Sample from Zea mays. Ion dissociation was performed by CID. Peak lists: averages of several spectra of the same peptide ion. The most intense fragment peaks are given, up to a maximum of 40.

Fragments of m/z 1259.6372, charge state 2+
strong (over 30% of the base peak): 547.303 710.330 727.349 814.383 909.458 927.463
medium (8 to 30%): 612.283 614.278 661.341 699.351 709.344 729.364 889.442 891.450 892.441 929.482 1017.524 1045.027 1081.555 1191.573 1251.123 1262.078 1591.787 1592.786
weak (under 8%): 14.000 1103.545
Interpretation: TNVDPSISIPGFVSSQIDNPTTTK, probable
Modifications: none | Formula: C109H176N28O40 | Matched intensity: 82% | Bond coverage: 11 of 23 | Order not shown by the fragments: T1-D4, P5-S6, P10-G11, F12-V13, I17-D18, P20-K24
Peak labels: {"547.303": "y5", "614.278": "b6", "661.341": "y6", "699.351": "a7", "709.344": "b7-H2O", "710.330": "b7-NH3", "727.349": "b7", "814.383": "b8", "889.442": "y8", "909.458": "b9-H2O", "927.463": "b9", "1017.524": "y9", "1045.027": "y20++", "1081.555": "b11", "1191.573": "y11", "1251.123": "p-NH3++", "1591.787": "y15", "1592.786": "y15 isotope"}